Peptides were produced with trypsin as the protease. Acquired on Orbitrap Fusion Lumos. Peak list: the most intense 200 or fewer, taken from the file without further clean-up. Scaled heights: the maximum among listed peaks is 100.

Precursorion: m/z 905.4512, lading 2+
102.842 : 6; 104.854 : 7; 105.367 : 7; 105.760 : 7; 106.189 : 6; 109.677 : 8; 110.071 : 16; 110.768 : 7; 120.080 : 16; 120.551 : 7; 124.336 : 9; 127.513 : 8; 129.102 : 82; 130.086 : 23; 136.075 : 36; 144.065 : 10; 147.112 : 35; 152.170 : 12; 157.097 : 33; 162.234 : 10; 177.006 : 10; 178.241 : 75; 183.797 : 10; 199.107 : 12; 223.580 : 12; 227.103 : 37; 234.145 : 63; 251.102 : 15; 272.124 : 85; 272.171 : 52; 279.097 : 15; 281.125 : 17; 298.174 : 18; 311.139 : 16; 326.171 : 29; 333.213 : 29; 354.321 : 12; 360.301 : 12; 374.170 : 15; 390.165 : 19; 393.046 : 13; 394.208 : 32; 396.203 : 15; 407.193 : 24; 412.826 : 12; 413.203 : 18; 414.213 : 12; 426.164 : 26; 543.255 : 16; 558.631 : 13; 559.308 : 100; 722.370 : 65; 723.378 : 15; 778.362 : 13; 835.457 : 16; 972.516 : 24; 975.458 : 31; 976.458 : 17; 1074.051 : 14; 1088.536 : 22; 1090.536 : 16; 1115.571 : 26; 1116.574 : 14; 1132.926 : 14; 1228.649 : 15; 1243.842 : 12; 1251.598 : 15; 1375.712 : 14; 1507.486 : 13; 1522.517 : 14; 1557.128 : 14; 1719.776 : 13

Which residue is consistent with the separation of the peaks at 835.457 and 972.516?
The residue mass of histidine (H) is 137.059, which matches the gap of 137.059.

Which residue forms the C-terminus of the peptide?
K (lysine).

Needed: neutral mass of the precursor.
It is 1808.888 Da, since (m/z − 1.00728) × 2 gives that value.

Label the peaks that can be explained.
y1 +K 147.112; y2 +S 234.145; y3 +V 333.213; y5 +PE 559.308; y6 +Y 722.370; y7 +I 835.457; y8 +H 972.516; y9 +E[Methyl] 1115.571; y10 +I 1228.649; y11 +F 1375.712; b2 +GV 157.097; b3 +D 272.124; b8 975.458; b9 +I 1088.536; b10 +Y 1251.598; y1-17 130.086; a2 129.102; internal PE-28 199.107; internal PE 227.103; internal DY-28 251.102; internal DY 279.097; internal E[Methyl]H 281.125; internal YF 311.139; internal PEV 326.171; internal YPE 390.165; internal IE[Methyl]H 394.208; internal PEVS 413.203; internal HIY 414.213; internal DYF 426.164; H immonium 110.071; F immonium 120.080; Y immonium 136.075; y6 13C 723.378; b8 13C 976.458; y9 13C 1116.574

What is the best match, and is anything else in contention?
GVDYFIE[Methyl]HIYPEVSK
Estimated confidence: 90%
Other possibilities: none found

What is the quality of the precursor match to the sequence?
Against the calculated m/z of 905.4565, the error is -5.9 ppm.

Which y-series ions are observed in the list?
y1, y2, y3, y5, y6, y7, y8, y9, y10 and y11.

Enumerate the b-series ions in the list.
b2, b3, b8, b9 and b10.

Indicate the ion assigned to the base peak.
The ion observed at m/z 559.308 is y5. It represents the last 5 residues (PEVSK), charge 1+.